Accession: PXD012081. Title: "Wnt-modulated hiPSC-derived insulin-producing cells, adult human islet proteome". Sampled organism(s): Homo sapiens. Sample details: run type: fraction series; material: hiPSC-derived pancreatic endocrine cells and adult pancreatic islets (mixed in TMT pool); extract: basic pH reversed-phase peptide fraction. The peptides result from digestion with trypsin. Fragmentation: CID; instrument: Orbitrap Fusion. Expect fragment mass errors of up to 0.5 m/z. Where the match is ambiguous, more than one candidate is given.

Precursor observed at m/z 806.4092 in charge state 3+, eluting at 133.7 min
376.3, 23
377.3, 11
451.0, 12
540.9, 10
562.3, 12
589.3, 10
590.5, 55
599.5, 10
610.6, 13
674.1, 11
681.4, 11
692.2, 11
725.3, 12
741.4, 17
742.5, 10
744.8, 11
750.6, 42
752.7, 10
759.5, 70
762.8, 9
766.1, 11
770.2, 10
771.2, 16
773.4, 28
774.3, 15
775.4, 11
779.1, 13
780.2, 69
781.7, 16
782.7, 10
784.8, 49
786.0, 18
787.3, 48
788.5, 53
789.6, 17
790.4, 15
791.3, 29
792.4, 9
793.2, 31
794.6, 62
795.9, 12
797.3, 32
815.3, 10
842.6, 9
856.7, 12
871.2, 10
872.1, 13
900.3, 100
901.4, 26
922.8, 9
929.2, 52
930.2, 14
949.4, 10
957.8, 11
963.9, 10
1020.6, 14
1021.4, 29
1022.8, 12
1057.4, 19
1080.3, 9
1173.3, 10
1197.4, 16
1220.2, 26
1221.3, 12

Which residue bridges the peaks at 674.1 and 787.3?
The interval measures 113.2 and matches leucine or isoleucine (L/I), residue mass 113.1.

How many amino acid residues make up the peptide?
Residue count: 19.

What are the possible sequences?
[+229.1629]-SNGWILPTVYQGM[+15.9949]YNATTR (high)

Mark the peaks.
{"y5": 562.3, "y6 +Y": 725.3, "y7 +M[+15.9949]": 872.1, "y8 +G": 929.2, "y9 +Q": 1057.4, "y10 +Y": 1220.2, "y10^2+": 610.6, "y13^2+ +PTV": 759.5, "b4": 674.1, "b5 +I": 787.3, "b6 +L": 900.3, "b9 +PTV": 1197.4, "b11^2+ +YQ": 744.8, "b12^2+ +G": 773.4, "b5-17": 770.2, "b6 13C": 901.4, "y8 13C": 930.2, "y10 13C": 1221.3}

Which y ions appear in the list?
y5, y6, y7, y8, y9, y10 and y13.

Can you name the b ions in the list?
b4, b5, b6, b9, b11 and b12.

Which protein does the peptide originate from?
Aflatoxin B1 aldehyde reductase member 2 (AKR7A2, O43488), residues 187 to 205.